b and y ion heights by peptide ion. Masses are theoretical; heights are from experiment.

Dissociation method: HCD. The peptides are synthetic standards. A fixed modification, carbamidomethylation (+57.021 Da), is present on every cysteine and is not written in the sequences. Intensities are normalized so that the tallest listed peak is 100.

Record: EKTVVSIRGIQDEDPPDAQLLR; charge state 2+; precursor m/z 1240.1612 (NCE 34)
175.119	48	y1
258.145	3	b2
288.203	11	y2
359.193	4	b3
401.287	11	y3
529.346	3	y4
970.568	100	b9
1083.652	50	b10
1211.711	72	b11

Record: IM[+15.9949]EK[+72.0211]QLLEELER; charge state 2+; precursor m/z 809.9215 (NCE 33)
175.119	31	y1
261.127	40	b2
304.162	16	y2
390.169	24	b3
417.246	21	y3
546.288	33	y4
590.285	10	b4
615.340	2	y9^2+
675.331	46	y5
718.344	10	b5
753.379	2	y11^2+
788.415	74	y6
831.428	5	b6
901.499	78	y7
1029.557	80	y8
1229.674	50	y9
1358.716	100	y10
1505.752	3	y11

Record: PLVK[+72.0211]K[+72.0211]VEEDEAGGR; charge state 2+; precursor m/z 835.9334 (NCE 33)
175.119	22	y1
211.144	83	b2
232.140	2	y2
289.162	9	y3
310.213	29	b3
360.199	16	y4
489.242	27	y5
510.329	31	b4
604.269	16	y6
681.331	25	y11^2+
710.445	21	b5
730.865	2	y12^2+
733.311	23	y7
809.513	6	b6
862.354	64	y8
938.556	3	b7
961.422	94	y9
1161.538	100	y10
1182.625	3	b9
1361.654	85	y11
1460.723	44	y12
1573.807	8	y13